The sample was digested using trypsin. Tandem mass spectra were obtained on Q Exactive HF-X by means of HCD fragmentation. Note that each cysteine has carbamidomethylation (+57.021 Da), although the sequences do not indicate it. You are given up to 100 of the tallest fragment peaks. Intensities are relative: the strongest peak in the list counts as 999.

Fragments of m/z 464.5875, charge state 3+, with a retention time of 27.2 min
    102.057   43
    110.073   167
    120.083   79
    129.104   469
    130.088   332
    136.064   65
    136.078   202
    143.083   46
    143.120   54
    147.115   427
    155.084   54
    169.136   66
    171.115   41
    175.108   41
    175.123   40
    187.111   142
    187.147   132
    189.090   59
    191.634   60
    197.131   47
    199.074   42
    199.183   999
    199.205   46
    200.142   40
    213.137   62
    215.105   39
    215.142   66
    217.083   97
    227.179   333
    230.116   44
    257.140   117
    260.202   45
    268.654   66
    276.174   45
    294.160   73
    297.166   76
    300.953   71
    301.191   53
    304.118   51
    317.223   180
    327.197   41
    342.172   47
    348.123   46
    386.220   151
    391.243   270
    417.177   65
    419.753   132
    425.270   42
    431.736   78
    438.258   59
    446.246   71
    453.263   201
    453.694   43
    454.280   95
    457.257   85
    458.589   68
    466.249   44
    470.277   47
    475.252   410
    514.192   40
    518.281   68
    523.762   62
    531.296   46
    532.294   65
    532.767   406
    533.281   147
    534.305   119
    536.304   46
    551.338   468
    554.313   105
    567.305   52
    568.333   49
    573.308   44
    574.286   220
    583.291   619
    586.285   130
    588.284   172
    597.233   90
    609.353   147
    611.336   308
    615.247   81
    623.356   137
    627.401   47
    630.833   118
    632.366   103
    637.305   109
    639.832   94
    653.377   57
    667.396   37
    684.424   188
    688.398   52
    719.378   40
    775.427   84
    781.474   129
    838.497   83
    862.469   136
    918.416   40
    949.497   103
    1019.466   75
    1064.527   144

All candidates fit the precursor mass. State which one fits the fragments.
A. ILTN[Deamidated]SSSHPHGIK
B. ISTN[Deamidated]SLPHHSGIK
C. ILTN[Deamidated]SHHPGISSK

The peptide is ILTN[Deamidated]SSSHPHGIK (A).

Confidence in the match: firm, 99%
Fragment ions:
147.115: y(1)
260.202: y(2)
317.223: y(3)
454.280: y(4)
551.338: y(5)
276.174: y(5) 2+
688.398: y(6)
775.427: y(7)
862.469: y(8)
431.736: y(8) 2+
949.497: y(9)
475.252: y(9) 2+
1064.527: y(10)
532.767: y(10) 2+
583.291: y(11) 2+
639.832: y(12) 2+
227.179: b(2)
129.104: y(1)-H2O
130.088: y(1)-NH3
534.305: y(5)-NH3
466.249: y(9)-H2O 2+
523.762: y(10)-H2O 2+
574.286: y(11)-H2O 2+
630.833: y(12)-H2O 2+
199.183: a(2)
458.589: precursor-H2O 3+
143.120: internal-GI-CO
171.115: internal-GI
187.147: internal-LT-CO
189.090: internal-TN[Deamidated]-CO
197.131: internal-LT-H2O
199.074: internal-TN[Deamidated]-H2O
215.142: internal-LT
217.083: internal-TN[Deamidated]
304.118: internal-TN[Deamidated]S
110.073: H immonium